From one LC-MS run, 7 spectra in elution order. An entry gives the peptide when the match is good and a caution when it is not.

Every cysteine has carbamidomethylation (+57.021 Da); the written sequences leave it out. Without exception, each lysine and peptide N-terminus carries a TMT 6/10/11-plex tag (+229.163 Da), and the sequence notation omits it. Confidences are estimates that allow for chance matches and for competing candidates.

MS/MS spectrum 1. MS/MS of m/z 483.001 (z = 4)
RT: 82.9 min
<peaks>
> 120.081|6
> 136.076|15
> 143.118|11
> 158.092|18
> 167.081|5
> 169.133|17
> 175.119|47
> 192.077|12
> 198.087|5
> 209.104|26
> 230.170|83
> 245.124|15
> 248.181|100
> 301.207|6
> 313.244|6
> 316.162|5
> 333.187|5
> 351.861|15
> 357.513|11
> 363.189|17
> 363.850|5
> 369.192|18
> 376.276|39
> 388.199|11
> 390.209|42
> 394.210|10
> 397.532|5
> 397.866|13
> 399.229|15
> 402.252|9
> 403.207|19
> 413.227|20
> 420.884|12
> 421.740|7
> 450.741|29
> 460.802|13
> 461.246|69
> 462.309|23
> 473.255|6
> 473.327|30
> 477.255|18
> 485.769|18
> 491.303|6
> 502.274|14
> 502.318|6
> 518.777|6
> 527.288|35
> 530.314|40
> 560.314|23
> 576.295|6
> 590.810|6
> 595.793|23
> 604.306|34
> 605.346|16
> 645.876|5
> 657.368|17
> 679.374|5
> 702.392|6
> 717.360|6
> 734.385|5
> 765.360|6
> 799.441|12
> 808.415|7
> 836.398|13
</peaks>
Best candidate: RFYEQM(ox)NGPVAGASR as its M+1 isotope [80%]; else RFYEQM(ox)N(deam)GPVAGASR [10%]
A deamidated peptide is hard to tell from a heavier isotope of the unmodified one.
Protein's organism: Homo sapiens
Peak annotations (top candidate): y1 = 175.119; y3 = 333.187; y4 = 390.209; y5 = 461.246; y6 = 560.314; y7 = 657.368; b4 2+ = 413.227; b5 2+ = 477.255; y1-NH3 = 158.092; y2-NH3 = 245.124; y3-NH3 = 316.162; b3-NH3 = 679.374; b4-NH3 = 808.415; immonium F = 120.081; immonium Y = 136.076; tag ion = 230.170

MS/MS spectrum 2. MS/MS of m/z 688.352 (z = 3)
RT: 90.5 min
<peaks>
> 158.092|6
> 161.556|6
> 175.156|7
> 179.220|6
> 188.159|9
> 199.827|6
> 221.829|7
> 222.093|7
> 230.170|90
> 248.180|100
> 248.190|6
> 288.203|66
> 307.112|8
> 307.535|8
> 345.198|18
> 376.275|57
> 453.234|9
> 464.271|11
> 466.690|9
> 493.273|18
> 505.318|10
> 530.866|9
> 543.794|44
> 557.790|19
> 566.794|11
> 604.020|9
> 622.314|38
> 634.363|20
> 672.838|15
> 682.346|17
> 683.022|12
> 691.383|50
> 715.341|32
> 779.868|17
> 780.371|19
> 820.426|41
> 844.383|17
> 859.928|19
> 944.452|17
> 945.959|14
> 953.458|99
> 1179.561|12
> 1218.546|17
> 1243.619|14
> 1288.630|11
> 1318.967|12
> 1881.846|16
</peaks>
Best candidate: DKGD(-h2o)EEEEGEEK [60%]; else DKGDE(-h2o)EEEGEEK [25%]
Too few site-determining ions to place the modification firmly.
Protein's organism: Homo sapiens
Peak annotations (top candidate): y1 = 376.275; y2 = 505.318; y3 = 634.363; y4 = 691.383; y5 = 820.426; y11 2+ = 859.928; b1 = 345.198; b5 2+ = 493.273; b6 2+ = 557.790; b7 = 1243.619; b7 2+ = 622.314; b9 2+ = 715.341; b10 2+ = 779.868; b11 2+ = 844.383; precursor-H2O 3+ = 682.346; tag ion = 230.170; b10 2+ isotope = 780.371

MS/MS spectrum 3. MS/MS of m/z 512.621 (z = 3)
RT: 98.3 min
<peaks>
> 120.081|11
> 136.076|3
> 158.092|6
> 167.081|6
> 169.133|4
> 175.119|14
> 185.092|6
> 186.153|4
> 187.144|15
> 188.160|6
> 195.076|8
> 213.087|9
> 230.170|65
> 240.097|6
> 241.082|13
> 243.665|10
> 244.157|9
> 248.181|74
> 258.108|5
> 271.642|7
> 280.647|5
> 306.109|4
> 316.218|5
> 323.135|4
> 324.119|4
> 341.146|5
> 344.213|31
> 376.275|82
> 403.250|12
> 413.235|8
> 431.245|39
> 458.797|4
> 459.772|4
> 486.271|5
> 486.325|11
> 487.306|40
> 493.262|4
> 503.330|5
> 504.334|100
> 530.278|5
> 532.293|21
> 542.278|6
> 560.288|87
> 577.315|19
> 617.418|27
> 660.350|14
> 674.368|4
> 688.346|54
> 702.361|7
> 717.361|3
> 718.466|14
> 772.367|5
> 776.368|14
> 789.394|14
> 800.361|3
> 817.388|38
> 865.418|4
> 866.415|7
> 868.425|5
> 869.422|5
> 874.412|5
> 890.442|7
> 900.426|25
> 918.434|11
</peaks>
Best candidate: NSEQETLQK as its M+1 isotope [99%]
Explained intensity: 69%
Protein's organism: Homo sapiens
Peak annotations: y1 = 376.275; y2 = 504.334; y3 = 617.418; y4 = 718.466; b1 = 344.213; b2 = 431.245; b3 = 560.288; b4 = 688.346; b5 = 817.388; b6 = 918.434; y2-H2O = 486.325; y2-NH3 = 487.306; y2-NH3 2+ = 244.157; b2-H2O = 413.235; b3-H2O = 542.278; b5-NH3 = 800.361; b6-H2O = 900.426; a1 = 316.218; a2 = 403.250; a3 = 532.293; a4 = 660.350; a5 = 789.394; a6 = 890.442; internal-EQ-H2O = 240.097; internal-EQ = 258.108; tag ion = 230.170

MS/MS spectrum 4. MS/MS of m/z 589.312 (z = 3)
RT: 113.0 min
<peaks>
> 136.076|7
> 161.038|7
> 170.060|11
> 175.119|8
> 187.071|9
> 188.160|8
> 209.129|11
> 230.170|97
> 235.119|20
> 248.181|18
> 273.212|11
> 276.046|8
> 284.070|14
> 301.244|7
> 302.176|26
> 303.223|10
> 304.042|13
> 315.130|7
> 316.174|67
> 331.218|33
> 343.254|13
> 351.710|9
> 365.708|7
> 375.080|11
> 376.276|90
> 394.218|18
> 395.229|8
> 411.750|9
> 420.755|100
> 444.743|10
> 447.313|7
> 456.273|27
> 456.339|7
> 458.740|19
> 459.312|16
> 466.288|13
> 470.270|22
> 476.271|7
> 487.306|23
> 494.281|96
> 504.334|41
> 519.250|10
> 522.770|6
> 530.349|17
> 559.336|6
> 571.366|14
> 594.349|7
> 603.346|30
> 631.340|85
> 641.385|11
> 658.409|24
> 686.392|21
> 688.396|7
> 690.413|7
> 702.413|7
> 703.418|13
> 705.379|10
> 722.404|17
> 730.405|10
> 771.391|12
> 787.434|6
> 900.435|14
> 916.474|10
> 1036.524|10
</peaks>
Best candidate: TYHVGEQW(diox)QK [90%]
Explained intensity: 57%
Protein's organism: Homo sapiens
Peak annotations: y1 = 376.276; y2 = 504.334; y3 = 722.404; y6 = 1036.524; b1 = 331.218; b2 = 494.281; b3 = 631.340; b3 2+ = 316.174; b4 = 730.405; b4 2+ = 365.708; b5 = 787.434; b5 2+ = 394.218; b6 = 916.474; b6 2+ = 458.740; b7 2+ = 522.770; y2-NH3 = 487.306; y3-NH3 = 705.379; b2-H2O = 476.271; a1 = 303.223; a2 = 466.288; a3 = 603.346; a4 = 702.413; internal-GE = 187.071; internal-GEQ = 315.130; immonium Y = 136.076; tag ion = 230.170

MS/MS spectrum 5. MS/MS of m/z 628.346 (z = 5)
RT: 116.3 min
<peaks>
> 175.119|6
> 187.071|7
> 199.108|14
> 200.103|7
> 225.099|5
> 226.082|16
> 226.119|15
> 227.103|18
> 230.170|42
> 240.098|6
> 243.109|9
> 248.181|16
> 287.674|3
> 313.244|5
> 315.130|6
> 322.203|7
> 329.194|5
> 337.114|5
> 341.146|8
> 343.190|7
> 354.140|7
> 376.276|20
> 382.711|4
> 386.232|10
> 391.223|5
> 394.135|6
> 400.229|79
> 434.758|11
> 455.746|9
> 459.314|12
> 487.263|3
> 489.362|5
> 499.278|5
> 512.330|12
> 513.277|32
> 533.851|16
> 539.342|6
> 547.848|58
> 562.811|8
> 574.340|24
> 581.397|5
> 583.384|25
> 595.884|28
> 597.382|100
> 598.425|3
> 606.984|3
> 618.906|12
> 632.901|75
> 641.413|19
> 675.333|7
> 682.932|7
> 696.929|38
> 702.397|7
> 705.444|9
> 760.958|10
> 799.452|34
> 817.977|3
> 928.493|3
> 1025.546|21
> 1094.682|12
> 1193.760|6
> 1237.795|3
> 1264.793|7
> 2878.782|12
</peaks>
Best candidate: VLRPQVTAVAQQNQGEVPEPQDM(ox)K as its M+1 isotope [75%]; else VLRPQVTAVAQQNQGEVP(ox)EPQDMK as its M+1 isotope [5%]; else VLRPQVTAVAQQNQGEVPEP(ox)QDMK as its M+1 isotope [5%]
Too few site-determining ions to place the modification firmly.
Protein's organism: Homo sapiens
Peak annotations (top candidate): y1 = 376.276; b3 = 598.425; b7 2+ = 512.330; b8 = 1094.682; b8 2+ = 547.848; b9 = 1193.760; b9 2+ = 597.382; b10 = 1264.793; b10 2+ = 632.901; b11 2+ = 696.929; b12 2+ = 760.958; b13 2+ = 817.977; y2-CH4SO = 459.314; y3-CH4SO = 574.340; y4-CH4SO = 702.397; y5-CH4SO = 799.452; y6-CH4SO = 928.493; y7-CH4SO = 1025.546; b3-NH3 = 581.397; internal-QGE = 315.130; internal-PQD = 341.146; tag ion = 230.170

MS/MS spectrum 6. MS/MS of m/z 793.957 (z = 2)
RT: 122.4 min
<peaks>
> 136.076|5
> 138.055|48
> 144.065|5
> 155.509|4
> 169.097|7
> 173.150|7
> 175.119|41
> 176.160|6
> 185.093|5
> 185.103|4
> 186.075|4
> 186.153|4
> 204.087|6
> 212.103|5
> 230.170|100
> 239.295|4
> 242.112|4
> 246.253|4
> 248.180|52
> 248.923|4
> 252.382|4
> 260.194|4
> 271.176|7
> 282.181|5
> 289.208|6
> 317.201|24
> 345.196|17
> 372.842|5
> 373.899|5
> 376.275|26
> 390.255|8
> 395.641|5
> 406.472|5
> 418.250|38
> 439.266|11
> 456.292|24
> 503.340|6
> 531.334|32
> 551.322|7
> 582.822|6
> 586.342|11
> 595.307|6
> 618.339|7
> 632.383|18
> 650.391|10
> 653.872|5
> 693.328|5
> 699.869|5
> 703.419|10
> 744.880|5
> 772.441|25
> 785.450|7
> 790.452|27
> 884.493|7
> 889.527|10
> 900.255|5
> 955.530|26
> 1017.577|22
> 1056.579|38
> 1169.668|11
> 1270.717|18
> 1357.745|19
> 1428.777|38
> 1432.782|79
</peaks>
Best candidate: STITASVQNPALR [99%]
Explained intensity: 54%
Protein's organism: Homo sapiens
Peak annotations: y1 = 175.119; y4 = 456.292; y8 = 884.493; y9 = 955.530; y10 = 1056.579; y11 = 1169.668; y12 = 1270.717; b1 = 317.201; b2 = 418.250; b3 = 531.334; b4 = 632.383; b5 = 703.419; b6 = 790.452; b7 = 889.527; b8 = 1017.577; y2-NH3 = 271.176; y4-NH3 = 439.266; b6-H2O = 772.441; a1 = 289.208; a2 = 390.255; a3 = 503.340; precursor-NH3 2+ = 785.450; internal-PA = 169.097; internal-NP = 212.103; internal-PAL = 282.181; tag ion = 230.170

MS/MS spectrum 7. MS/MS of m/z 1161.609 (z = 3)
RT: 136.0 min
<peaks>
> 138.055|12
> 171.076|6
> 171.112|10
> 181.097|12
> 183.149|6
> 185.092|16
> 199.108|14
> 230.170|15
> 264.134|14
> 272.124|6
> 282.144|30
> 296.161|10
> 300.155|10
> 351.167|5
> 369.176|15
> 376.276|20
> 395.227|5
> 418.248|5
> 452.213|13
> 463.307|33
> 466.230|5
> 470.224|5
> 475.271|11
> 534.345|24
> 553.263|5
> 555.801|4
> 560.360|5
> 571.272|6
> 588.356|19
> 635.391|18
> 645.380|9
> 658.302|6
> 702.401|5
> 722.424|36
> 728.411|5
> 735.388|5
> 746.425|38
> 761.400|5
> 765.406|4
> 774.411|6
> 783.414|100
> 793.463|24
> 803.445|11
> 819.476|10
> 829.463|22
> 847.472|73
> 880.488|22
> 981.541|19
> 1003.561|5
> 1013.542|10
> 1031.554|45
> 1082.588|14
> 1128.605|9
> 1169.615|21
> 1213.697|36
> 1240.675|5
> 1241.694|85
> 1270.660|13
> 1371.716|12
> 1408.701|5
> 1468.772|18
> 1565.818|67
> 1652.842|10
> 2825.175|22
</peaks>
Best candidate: TSGLGTTPSPIPTTSTTSPPTTSTTSASTASK as its M+1 isotope [99%]
Explained intensity: 86%
Protein's organism: Homo sapiens
Peak annotations: y1 = 376.276; y2 = 463.307; y3 = 534.345; y4 = 635.391; y5 = 722.424; y6 = 793.463; y7 = 880.488; y8 = 981.541; y9 = 1082.588; y10 = 1169.615; y11 = 1270.660; y12 = 1371.716; y13 = 1468.772; y14 = 1565.818; y14 2+ = 783.414; y15 = 1652.842; b2 = 418.248; b3 = 475.271; b4 = 588.356; b5 = 645.380; b6 = 746.425; b7 = 847.472; b9 = 1031.554; b10 = 1128.605; b11 = 1241.694; y14-H2O 2+ = 774.411; b6-H2O = 728.411; b7-H2O = 829.463; b9-H2O = 1013.542; a4 = 560.360; a7 = 819.476; a9 = 1003.561; a11 = 1213.697; internal-GL = 171.112; internal-TP-H2O = 181.097; internal-PS = 185.092; internal-TP = 199.108; internal-PSP-H2O = 264.134; internal-PSP = 282.144; internal-PPT = 296.161; internal-TTP = 300.155; internal-PSPI = 395.227; tag ion = 230.170

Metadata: Material from Homo sapiens was analysed. Experimental condition: material: lung tissue; clinical group: never-smoker lung adenocarcinoma without EGFR or ALK alteration; extract: tryptic peptides, high-pH reversed-phase fraction, global proteome; fraction: 22. Proteolysis: trypsin. The spectra come from Q Exactive, and fragmentation was by HCD.